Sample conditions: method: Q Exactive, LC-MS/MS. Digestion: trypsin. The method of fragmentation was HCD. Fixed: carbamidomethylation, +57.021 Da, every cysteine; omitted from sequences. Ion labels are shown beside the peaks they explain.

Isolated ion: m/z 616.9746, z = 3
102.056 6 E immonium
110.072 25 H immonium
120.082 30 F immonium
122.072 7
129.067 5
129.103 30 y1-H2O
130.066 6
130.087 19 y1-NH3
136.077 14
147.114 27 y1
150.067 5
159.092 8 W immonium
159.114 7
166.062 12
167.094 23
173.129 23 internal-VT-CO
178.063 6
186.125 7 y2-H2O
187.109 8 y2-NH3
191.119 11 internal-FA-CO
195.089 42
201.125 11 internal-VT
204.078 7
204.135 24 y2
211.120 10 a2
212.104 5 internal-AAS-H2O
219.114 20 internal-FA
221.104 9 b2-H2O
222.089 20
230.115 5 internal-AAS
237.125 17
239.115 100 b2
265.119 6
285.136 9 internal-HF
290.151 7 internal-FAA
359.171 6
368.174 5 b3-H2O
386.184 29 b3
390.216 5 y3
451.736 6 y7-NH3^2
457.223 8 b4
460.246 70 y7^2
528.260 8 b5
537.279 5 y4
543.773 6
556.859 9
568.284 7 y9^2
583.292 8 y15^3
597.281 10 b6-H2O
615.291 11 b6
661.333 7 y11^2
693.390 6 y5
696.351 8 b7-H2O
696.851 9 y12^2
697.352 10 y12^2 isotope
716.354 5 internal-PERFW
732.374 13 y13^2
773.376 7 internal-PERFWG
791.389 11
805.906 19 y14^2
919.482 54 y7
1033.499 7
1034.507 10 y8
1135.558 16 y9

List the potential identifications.
THFAASVTDPERFWGK
Est. probability: 99%